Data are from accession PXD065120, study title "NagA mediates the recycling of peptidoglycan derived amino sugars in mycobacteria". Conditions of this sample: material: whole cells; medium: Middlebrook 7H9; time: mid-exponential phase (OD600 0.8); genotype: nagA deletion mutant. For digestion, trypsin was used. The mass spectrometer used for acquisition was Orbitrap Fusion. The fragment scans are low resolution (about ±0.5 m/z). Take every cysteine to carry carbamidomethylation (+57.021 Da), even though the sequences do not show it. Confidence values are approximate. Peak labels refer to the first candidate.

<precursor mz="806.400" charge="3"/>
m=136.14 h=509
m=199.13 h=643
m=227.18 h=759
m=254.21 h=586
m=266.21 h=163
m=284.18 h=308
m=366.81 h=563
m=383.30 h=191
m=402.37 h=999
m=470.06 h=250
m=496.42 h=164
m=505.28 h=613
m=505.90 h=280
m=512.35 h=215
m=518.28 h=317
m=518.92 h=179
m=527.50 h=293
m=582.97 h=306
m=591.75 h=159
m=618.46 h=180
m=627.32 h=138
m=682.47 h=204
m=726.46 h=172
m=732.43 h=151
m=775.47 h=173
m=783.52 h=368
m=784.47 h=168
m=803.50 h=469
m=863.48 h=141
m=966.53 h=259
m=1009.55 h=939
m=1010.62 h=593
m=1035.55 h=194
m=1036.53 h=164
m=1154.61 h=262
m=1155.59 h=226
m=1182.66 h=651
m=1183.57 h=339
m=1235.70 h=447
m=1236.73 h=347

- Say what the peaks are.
  y2 +HK 284.18 | y3 +V 383.30 | y4 +E 512.35 | y6 +GI 682.47 | y7 +T 783.52 | y9 +PE 1009.55 | y9^2 505.28 | y11 +PE 1235.70 | y13^2 +SE 726.46 | b2 +RP 254.21 | b7 732.43 | b7^2 366.81 | b8 +A 803.50 | b8^2 402.37 | b9 +Y 966.53 | b10^2 +S 527.50 | b11 +E 1182.66 | b11^2 591.75 | y2-H2O 266.21 | b10-H2O 1035.55 | b11-H2O^2 582.97 | a8 775.47 | a11 1154.61 | b6 or y11^2 618.46 | Imm-Y 136.14 | y7+i 784.47 | y9+i 1010.62 | b11+i 1183.57 | y11+i 1236.73

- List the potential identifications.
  {"RPHIGGNAYSEPEPETGIEVHK": 0.99}

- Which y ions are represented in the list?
  y2, y3, y4, y6, y7, y9, y11 and y13.

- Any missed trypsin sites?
  Missed sites: 0.